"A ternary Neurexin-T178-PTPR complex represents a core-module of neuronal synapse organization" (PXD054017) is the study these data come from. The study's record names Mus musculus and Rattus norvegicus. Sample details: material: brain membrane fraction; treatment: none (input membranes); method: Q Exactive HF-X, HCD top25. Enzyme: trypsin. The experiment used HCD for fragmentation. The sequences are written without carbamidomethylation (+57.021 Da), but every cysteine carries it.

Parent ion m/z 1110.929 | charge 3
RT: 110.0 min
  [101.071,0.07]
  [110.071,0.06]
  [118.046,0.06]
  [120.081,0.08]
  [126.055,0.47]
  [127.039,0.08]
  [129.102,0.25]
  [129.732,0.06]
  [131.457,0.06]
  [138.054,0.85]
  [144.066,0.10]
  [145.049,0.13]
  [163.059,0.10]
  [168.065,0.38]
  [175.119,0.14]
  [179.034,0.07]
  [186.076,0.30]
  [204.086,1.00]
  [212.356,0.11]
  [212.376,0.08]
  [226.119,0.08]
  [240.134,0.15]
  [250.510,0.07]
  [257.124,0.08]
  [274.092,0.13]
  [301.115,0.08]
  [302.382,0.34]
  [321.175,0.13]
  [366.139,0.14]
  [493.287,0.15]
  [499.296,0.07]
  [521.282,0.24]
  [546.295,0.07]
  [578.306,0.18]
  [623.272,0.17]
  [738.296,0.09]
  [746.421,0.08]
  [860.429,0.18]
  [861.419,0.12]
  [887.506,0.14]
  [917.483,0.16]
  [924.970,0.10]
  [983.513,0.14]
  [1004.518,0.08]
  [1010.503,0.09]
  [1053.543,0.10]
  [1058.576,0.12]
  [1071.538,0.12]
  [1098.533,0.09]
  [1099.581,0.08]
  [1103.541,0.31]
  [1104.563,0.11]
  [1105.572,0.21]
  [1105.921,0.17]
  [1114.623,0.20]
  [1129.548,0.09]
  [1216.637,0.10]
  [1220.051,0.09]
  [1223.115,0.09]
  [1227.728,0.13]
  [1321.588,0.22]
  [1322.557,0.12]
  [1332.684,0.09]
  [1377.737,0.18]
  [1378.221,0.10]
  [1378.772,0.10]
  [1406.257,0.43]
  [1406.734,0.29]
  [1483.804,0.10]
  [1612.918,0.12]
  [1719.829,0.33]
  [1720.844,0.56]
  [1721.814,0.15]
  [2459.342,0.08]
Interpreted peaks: y1 +R (175.119), y5 (546.295), y7 +TV (746.421), y8 +N (860.429), y9 +G (917.483), y10 +W (1103.541), y11 +I (1216.637), y15 (1719.829), b5 (521.282), b6 +G (578.306), b9 +PVI (887.506), b12 +AGV (1114.623), b13 +I (1227.728), b16 +GAQ (1483.804), b11-H2O++ (499.296), b22-H2O++ (1105.572), a2 (129.102), a5 (493.287), int. GAQ (257.124), imm(Q) (101.071), imm(H) (110.071), y8 iso1 (861.419), y10 iso1 (1104.563), y15 iso1 (1720.844)
Plausible peptides:
* VGINHGPVIAGVIGAQKPQYDIWGNTVNVASR: good, 90%
Mods: none | Calculated mass: 3329.7633 Da | Cleavages seen: 14 of 31 | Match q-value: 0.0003 | Neutral mass: 3329.765 Da | Order not fixed by the main ion series: V1-H5, P7-I9, A10-V12, G14-Q16, P18-D21, T26-V27, N28-S31